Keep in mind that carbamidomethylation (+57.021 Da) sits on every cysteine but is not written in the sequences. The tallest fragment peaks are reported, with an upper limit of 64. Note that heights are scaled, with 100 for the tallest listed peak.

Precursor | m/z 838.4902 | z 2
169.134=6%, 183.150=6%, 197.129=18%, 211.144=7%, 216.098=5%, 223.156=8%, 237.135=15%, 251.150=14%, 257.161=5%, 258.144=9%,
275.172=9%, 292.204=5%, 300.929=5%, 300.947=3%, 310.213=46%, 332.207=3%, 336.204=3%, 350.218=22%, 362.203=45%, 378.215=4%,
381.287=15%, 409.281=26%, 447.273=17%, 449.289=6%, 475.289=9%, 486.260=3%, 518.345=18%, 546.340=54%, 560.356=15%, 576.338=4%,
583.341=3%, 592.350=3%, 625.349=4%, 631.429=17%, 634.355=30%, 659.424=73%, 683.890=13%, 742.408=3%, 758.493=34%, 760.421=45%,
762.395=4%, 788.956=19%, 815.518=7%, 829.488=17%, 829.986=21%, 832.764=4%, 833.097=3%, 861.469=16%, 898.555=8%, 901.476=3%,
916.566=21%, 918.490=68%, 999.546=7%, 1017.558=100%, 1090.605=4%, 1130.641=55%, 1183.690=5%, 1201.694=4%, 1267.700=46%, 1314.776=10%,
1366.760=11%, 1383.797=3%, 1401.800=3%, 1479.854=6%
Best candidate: VPIVHIVGTPSTISQK, probability 0.99
Intensity explained: 96%
Bonds covered: 13 of 15
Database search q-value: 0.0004
Ions assigned: 275.172 y2, 362.203 y3, 475.289 y4, 576.338 y5, 760.421 y7, 861.469 y8, 918.490 y9, 1017.558 y10, 1130.641 y11, 1267.700 y12, 634.355 y12(2+), 1366.760 y13, 683.890 y13(2+), 1479.854 y14, 788.956 y15(2+), 197.129 b2, 310.213 b3, 409.281 b4, 546.340 b5, 659.424 b6, 758.493 b7, 815.518 b8, 916.566 b9, 1201.694 b12, 1314.776 b13, 1401.800 b14, 257.161 y2-H2O, 258.144 y2-NH3, 742.408 y7-H2O, 999.546 y10-H2O, 625.349 y12-H2O(2+), 292.204 b3-H2O, 898.555 b9-H2O, 1183.690 b12-H2O, 592.350 b12-H2O(2+), 1383.797 b14-H2O, 169.134 a2, 381.287 a4, 518.345 a5, 631.429 a6, 829.488 precursor-H2O(2+), 829.986 precursor-NH3(2+), 183.150 int PI-CO, 211.144 int PI, 216.098 int SQ, 223.156 int HI-CO, 237.135 int VH, 251.150 int HI, 350.218 int IVH, 447.273 int PIVH, 449.289 int VHIV, 486.260 int PSTIS, 560.356 int PIVHI

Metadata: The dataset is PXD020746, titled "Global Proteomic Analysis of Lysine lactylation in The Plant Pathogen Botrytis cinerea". Sample conditions: organism: Botrytis cinerea; strain: B05.10; material: mycelium; genotype: wild type; medium: YEPD; extract: anti-lactyllysine enriched tryptic peptides. Protease used: trypsin. Recorded with HCD fragmentation (instrument: Q Exactive HF).